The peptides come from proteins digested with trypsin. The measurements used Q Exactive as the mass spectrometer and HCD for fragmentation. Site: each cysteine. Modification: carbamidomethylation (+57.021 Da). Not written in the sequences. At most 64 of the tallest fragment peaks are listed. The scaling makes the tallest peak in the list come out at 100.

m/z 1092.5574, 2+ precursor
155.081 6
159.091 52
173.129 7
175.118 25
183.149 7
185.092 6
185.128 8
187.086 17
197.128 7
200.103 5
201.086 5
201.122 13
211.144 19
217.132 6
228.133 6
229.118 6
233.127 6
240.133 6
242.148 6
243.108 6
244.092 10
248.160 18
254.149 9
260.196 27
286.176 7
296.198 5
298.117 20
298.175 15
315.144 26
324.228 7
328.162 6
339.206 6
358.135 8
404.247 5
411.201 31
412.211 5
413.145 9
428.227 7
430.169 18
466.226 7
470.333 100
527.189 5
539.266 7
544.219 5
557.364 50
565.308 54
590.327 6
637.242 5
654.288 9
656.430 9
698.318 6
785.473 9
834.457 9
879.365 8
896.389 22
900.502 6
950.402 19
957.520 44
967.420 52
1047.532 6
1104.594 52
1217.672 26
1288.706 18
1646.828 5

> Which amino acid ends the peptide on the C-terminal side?
K, that is, lysine.

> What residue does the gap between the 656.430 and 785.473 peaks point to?
They sit 129.043 apart, and that matches glutamate (E) (residue mass 129.043).

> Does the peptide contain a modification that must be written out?
Yes. On the peptide: cyclisation to pyroglutamate on the N-terminus.

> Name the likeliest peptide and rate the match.
(-17.03)-QIWQDNQALFGDEVSPLLK - near certain

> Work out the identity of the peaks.
- imm(W), 159.091
- internal-PL-CO, 183.149
- internal-SP, 185.092
- internal-AL, 185.128
- a2, 197.128
- internal-QA, 200.103
- internal-EV-CO, 201.122
- internal-PL, 211.144
- internal-EV, 229.118
- internal-NQ, 243.108
- internal-QD, 244.092
- y2, 260.196
- internal-SPL, 298.175
- internal-WQ, 315.144
- internal-PLL, 324.228
- internal-QDN, 358.135
- b3, 411.201
- internal-IWQ, 428.227
- internal-WQD, 430.169
- y4, 470.333
- b4, 539.266
- y5, 557.364
- b5, 654.288
- y6, 656.430
- y7, 785.473
- b7-NH3, 879.365
- b7, 896.389
- y8, 900.502
- b8-NH3, 950.402
- y9, 957.520
- b8, 967.420
- y10, 1104.594
- y11, 1217.672
- y12, 1288.706